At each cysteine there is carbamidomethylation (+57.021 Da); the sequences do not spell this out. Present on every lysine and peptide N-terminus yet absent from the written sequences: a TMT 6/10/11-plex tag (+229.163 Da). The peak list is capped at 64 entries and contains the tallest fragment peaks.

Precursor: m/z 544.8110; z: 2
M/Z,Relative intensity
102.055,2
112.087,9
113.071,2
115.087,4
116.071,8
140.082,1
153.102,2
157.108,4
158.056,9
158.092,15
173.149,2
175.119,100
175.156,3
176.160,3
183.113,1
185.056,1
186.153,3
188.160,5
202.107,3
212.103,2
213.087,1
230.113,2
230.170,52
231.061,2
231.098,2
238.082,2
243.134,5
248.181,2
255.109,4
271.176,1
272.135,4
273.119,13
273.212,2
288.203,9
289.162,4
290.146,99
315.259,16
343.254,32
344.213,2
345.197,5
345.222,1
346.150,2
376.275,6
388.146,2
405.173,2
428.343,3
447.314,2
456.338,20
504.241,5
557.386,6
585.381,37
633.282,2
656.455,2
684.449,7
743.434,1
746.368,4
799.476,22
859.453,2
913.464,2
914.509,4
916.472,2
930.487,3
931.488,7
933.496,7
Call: LLEVDN(+0.98)R
Posterior probability: 99%
PTMs: deamidation on N6
Elemental formula: C44[13C]4H82N11[15N]O16
Mass error: -0.2 ppm
Matched intensity: 80%
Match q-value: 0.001
Peak assignments:
102.06  imm E
112.09  imm R-NH3
157.11  y1-H2O+
158.09  y1-NH3+
175.12  y1+
230.17  cleaved tag
231.06  int. DN(+0.98)
243.13  int. LE
272.14  y2-H2O+
273.12  y2-NH3+
290.15  y2+
315.26  a1+
343.25  b1+
388.15  y3-NH3+
405.17  y3+
428.34  a2+
456.34  b2+
504.24  y4+
557.39  a3+
585.38  b3+
633.28  y5+
656.46  a4+
684.45  b4+
746.37  y6+
799.48  b5+
914.51  b6+

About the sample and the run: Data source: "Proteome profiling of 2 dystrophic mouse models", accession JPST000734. The sample was sourced from Mus musculus. Peptides were generated by digestion with trypsin. Acquisition: HCD on Q Exactive.